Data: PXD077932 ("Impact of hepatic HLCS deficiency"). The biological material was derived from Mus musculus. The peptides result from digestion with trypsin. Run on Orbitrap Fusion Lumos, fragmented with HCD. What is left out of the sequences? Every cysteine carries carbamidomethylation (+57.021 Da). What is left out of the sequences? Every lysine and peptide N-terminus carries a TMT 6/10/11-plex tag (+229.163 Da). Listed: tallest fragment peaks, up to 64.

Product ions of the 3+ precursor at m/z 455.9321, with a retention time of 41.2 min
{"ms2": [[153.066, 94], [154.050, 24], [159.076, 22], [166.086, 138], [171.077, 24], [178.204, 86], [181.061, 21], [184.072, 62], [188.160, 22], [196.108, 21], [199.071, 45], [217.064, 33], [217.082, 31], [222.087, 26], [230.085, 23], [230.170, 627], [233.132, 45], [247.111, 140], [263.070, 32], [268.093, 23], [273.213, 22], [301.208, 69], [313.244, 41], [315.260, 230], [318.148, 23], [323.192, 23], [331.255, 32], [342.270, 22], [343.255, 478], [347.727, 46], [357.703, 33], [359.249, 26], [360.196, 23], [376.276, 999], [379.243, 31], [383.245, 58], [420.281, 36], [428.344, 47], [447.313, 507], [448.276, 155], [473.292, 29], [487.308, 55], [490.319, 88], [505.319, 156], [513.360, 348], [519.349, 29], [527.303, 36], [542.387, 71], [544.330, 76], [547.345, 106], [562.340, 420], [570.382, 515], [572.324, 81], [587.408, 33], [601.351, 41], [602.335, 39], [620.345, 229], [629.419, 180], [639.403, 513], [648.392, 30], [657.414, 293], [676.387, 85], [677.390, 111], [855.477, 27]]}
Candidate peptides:
  IIGGSM[+15.9949]DAK: 99%
Mods: oxidation on M6
Theoretical neutral mass: 1364.7739 Da
Bond coverage: 7 of 8
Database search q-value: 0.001
Protein: Haptoglobin (Hp, Q61646)
Residues: 103-111
Taxon: Mus musculus
Order not fixed by the main ion series: I2-G3
Fragment ions: 230.170 [intact tag], 263.070 [M[+15.9949]D internal], 315.260 [a1], 343.255 [b1], 359.249 [y1-NH3], 376.276 [y1], 428.344 [a2], 447.313 [y2], 513.360 [b3], 542.387 [a4], 544.330 [y3-H2O], 562.340 [y3], 570.382 [b4], 629.419 [a5], 639.403 [b5-H2O], 657.414 [b5], 855.477 [b7-CH4SO]